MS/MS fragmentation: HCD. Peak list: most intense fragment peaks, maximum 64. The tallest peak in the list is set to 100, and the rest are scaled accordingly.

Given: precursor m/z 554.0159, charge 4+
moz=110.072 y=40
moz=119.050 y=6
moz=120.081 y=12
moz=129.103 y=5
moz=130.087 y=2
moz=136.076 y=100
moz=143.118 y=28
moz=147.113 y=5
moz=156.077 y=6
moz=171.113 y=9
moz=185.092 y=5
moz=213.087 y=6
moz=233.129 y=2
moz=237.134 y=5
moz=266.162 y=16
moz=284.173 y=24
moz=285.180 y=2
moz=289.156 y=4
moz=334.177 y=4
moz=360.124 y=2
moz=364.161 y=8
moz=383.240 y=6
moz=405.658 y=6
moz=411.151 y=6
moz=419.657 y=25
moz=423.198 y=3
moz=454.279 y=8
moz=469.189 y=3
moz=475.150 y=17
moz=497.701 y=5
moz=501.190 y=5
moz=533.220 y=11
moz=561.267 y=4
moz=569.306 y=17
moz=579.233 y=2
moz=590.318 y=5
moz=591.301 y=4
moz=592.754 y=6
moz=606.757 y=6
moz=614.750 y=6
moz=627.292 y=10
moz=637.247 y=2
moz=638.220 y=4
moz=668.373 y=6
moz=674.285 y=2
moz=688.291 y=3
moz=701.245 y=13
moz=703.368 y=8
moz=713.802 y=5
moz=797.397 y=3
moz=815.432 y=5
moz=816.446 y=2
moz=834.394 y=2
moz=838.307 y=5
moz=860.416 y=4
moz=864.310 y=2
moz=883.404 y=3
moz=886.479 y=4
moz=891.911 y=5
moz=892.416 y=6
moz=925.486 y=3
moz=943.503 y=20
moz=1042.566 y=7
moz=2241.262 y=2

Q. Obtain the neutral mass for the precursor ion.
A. In daltons, 2212.034, from (m/z − 1.00728) × 4.

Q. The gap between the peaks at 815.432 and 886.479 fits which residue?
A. Measured gap 71.047 versus residue mass 71.037: a match to alanine (A).

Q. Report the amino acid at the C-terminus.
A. That is lysine (K).

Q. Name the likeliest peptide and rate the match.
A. GLYPDM[Oxidation]DPEHVGAFVDAVHK
Certainty: 99%
Could also be: -

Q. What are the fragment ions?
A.
imm. H	110.072
imm. F	120.081
y1-H2O	129.103
y1-NH3	130.087
imm. Y	136.076
a2	143.118
y1	147.113
b2	171.113
internal-PD-CO	185.092
internal-PD	213.087
internal-HV	237.134
y2-H2O	266.162
y2	284.173
b3	334.177
internal-PDM[Oxidation]	360.124
internal-PEH	364.161
y3	383.240
internal-EHVG	423.198
y4	454.279
internal-PDM[Oxidation]D	475.150
y5	569.306
y11^2	590.318
y17^3	627.292
y6	668.373
internal-PDM[Oxidation]DPE	701.245
y13^2	703.368
y7	815.432
y15^2	834.394
y16-NH3^2	883.404
y8	886.479
y16^2	891.911
y16^2 isotope	892.416
y9-H2O	925.486
y9	943.503
y10	1042.566

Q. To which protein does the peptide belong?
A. Uroporphyrinogen decarboxylase (UROD, P06132), residues 340 to 359.

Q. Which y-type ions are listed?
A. y1, y2, y3, y4, y5, y6, y7, y8, y9, y10, y11, y13, y15, y16 and y17.

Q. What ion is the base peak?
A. The peak at m/z 136.076 comes from imm. Y, that is, the immonium ion of tyrosine.